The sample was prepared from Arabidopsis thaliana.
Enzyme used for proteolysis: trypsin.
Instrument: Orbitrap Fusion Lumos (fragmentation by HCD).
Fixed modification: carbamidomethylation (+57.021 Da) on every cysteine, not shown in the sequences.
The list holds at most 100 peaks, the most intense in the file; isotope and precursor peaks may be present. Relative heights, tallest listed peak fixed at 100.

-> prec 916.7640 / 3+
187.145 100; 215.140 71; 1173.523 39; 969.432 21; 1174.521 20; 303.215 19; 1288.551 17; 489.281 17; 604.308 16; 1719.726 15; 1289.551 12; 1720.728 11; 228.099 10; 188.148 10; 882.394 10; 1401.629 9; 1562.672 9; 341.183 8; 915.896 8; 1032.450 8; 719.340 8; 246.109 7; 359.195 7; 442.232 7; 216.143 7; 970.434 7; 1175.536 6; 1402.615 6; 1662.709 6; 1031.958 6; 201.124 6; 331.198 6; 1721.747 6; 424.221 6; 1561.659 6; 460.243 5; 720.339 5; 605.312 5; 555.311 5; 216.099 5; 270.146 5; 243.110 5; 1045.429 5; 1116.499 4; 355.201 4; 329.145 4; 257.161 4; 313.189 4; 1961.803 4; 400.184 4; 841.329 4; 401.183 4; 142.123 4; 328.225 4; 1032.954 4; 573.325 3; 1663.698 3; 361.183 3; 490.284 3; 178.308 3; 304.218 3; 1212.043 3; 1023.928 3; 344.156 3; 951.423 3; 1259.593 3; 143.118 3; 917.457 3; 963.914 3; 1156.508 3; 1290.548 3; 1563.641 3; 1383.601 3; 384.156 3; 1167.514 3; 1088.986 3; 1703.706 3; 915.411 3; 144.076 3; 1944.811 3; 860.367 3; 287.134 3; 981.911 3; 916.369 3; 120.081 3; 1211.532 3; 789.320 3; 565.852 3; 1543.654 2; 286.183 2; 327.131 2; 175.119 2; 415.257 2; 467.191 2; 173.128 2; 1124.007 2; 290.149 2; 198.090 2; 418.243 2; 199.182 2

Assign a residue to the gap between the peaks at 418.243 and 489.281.
Taking the difference yields 71.038, in agreement with alanine (A), residue mass 71.037.

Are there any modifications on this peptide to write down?
No, nothing to report.

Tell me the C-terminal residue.
K, lysine.

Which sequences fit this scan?
TLISSAITNQGTCLDGFSYDDADRK
Assignment confidence: high, 99%

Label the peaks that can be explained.
187.15 a2+, 215.14 b2+, 1173.52 y10+, 969.43 y8+, 1174.52 y10+ M+1, 303.22 y2+, 1288.55 y11+, 489.28 y4+, 604.31 y5+, 1719.73 y15+, 1289.55 y11+ M+1, 1720.73 y15+ M+1, 228.10 internal-SSA-H2O, 188.15 a2+ M+1, 882.39 y7+, 1401.63 y12+, 1562.67 y13+ M+1, 719.34 y6+, 246.11 internal-SSA, 359.20 internal-ISSA, 216.14 b2+ M+1, 970.43 y8+ M+1, 1662.71 y14+, 1031.96 y18++, 201.12 internal-IS, 1561.66 y13+, 720.34 y6+ M+1, 605.31 y5+ M+1, 555.31 b6-H2O+, 216.10 internal-TN, 243.11 internal-NQ, 1116.50 y9+, 401.18 internal-TNQG, 328.23 b3+, 573.33 b6+, 490.28 y4+ M+1, 304.22 y2+ M+1, 344.16 internal-TNQ, 951.42 y8-H2O+, 1156.51 y10-NH3+, 1290.55 y11+ M+2, 1167.51 y21++, 1944.81 y17-NH3+, 860.37 y15++, 287.13 internal-QGT, 120.08 imm. F, 1543.65 y13-H2O+, 415.26 b4+, 173.13 internal-IS-CO, 1124.01 y20++, 198.09 internal-TN-H2O, 418.24 y3+